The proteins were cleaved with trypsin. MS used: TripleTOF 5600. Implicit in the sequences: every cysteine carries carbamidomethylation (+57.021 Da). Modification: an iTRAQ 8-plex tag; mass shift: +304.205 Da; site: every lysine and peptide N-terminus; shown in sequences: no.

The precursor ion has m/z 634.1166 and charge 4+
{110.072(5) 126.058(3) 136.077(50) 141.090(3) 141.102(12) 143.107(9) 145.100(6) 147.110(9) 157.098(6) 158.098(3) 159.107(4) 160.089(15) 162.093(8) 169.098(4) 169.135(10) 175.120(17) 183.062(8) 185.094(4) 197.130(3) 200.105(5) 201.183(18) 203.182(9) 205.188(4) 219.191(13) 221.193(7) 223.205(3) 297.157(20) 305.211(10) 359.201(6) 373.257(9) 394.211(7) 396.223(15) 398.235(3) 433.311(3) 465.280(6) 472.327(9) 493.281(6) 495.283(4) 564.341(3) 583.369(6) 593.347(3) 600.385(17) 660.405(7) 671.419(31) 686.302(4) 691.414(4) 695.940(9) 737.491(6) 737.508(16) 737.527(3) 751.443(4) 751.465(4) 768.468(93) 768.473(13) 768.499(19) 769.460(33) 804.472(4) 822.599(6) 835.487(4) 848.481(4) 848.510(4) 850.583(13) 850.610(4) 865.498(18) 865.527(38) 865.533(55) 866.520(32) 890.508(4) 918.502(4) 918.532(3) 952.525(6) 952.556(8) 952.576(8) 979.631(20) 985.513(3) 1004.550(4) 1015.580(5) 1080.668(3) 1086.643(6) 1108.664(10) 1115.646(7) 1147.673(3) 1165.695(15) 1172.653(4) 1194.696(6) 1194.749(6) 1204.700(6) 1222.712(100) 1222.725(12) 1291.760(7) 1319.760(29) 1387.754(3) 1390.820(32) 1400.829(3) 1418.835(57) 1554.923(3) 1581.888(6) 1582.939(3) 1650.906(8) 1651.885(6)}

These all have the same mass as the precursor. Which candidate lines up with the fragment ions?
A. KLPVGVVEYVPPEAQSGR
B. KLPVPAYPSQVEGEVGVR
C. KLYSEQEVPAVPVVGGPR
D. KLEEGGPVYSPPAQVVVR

Option D: KLEEGGPVYSPPAQVVVR. In terms of matched b and y ions, the counts are 4 for A, 3 for B, 3 for C and 18 for D.

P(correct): 0.99
Assigned peaks: 1418.835 b(8), 136.077 imm(Y), 865.527 y(8), 671.419 y(6), 1319.760 b(7), 979.631 b(3), 297.157 int(PAQ), 175.120 y(1), 600.385 y(5), 737.508 b(1), 396.223 int(PAQV), 1165.695 b(5), 768.473 y(7), 1222.725 b(6), 1108.664 b(4), 305.211 cleaved tag, 472.327 y(4), 373.257 y(3), 1650.906 b(10)-H2O, 952.556 y(9), 394.211 int(PPAQ), 660.405 b(7)^2, 822.599 a(2), 1581.888 b(9), 1651.885 b(10)-NH3, 1204.700 b(6)-H2O, 751.443 y(7)-NH3, 848.510 y(8)-NH3, 850.610 b(2), 1400.829 b(8)-H2O, 1147.673 b(5)-H2O